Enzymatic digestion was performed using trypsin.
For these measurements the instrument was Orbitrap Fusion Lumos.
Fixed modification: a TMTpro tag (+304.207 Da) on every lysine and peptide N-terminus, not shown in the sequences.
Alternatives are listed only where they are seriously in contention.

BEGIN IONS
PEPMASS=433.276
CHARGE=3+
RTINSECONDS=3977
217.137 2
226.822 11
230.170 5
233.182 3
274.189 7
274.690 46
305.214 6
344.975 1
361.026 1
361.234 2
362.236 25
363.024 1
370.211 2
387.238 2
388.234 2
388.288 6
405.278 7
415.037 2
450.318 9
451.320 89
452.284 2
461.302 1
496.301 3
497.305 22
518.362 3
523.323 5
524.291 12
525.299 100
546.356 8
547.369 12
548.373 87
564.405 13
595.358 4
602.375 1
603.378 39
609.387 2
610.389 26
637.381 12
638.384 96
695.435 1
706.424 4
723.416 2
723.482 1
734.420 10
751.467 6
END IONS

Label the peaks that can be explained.
y_2-17^2+	274.19
whole tag	305.21
b_1	362.24
a_2	405.28
y_1	451.32
a_3	518.36
b_3	546.36
y_2	564.41
b_4	603.38
a_5	706.42
b_5	734.42

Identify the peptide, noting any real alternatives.
GAIGMLK
Est. probability: 0.85
Other possibilities: GALGMLK - 0.10

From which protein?
Copper-containing nitrite reductase (Bd2608, Q6MK08), residues 313 to 319.

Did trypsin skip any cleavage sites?
It has none.

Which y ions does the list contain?
y1 and y2.

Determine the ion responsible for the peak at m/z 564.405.
Peak at m/z 564.405, assigned y_2: the last 2 residues (LK), charge 1+.